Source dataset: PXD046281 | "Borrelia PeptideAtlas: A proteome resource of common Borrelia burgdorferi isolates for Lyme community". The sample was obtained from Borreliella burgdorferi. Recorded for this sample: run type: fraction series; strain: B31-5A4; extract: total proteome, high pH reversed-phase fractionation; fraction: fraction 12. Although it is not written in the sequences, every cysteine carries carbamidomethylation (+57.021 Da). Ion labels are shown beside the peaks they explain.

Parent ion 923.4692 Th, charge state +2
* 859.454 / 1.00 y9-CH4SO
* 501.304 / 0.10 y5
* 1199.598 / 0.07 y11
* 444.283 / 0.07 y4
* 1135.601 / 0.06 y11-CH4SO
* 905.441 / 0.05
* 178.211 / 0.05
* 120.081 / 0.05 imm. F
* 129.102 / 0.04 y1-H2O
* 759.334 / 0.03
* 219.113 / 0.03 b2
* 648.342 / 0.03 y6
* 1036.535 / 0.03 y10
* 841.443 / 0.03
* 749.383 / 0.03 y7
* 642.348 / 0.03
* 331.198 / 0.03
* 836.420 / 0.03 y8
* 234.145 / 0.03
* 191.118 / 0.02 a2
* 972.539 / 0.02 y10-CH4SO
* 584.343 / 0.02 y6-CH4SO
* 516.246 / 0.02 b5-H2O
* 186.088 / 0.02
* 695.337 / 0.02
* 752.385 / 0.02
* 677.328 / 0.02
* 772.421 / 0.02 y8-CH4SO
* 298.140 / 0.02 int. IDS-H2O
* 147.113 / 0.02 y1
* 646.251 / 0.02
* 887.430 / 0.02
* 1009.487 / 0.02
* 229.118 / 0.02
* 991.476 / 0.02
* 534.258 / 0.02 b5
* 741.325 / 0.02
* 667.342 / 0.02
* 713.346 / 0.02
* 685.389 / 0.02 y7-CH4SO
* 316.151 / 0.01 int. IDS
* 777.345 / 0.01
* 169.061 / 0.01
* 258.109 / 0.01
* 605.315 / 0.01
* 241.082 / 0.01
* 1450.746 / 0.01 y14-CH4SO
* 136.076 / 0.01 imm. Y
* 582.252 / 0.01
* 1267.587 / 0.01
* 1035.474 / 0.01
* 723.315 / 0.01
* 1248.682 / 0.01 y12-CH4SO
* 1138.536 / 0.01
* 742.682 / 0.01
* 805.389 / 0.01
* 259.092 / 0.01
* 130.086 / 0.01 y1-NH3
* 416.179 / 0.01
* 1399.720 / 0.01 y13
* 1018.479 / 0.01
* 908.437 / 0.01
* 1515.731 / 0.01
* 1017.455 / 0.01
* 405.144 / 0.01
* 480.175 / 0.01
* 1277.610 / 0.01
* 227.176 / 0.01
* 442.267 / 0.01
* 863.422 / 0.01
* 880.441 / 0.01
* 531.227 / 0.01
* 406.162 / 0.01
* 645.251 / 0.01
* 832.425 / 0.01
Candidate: AFIDSIYISSTM[+15.9949]GPSIK
ID confidence: 0.99
Elemental formula: C83H132N18O27S; Bond coverage: 11 of 16; Precursor neutral mass: 1844.924 Da; Order taken from the database: A1-F2, I3-D4, I8-S9, P14-I16